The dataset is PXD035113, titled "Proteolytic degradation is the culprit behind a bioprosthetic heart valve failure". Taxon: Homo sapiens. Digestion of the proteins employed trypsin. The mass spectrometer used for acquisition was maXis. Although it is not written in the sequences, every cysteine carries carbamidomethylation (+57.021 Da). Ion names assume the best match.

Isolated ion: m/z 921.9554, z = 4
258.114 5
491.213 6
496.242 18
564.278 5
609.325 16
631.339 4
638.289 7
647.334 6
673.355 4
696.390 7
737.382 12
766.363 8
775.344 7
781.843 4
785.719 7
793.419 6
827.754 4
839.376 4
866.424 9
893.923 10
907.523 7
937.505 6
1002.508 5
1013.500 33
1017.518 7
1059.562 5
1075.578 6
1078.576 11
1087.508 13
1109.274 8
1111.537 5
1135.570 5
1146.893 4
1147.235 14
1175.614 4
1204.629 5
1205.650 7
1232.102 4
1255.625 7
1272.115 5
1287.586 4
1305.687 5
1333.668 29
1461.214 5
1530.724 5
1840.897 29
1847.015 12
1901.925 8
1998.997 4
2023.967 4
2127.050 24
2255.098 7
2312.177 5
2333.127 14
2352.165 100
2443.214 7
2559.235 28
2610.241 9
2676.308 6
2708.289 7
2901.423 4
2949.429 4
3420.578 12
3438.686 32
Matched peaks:
m/z 491.213: b4
m/z 496.242: y4
m/z 609.325: y5
m/z 638.289: b5
m/z 737.382: y6
m/z 866.424: y7
m/z 893.923: y14^2
m/z 1013.500: y8
m/z 1075.578: b9
m/z 1078.576: b18^2
m/z 1146.893: y28^3
m/z 1147.235: y28^3+i
m/z 1204.629: b10
m/z 1232.102: y20-H2O^2
m/z 1255.625: y10
m/z 1333.668: b11
m/z 2127.050: y17
m/z 2255.098: y18
m/z 2352.165: y19
m/z 2559.235: b21
m/z 2610.241: y21
m/z 2901.423: y24-H2O
m/z 3438.686: y28
Likeliest peptide: VFDEFKPLVEEPQNLIKQ[Deamidated]NCELFEQLGEYK
How sure: low, 45%
Competing matches: VFDEFKPLVEEPQNLIKQN[Deamidated]CELFEQLGEYK [very low, 35%]; VFDEFKPLVEEPQN[Deamidated]LIKQNCELFEQLGEYK [very low, 15%]
Protein's organism: Homo sapiens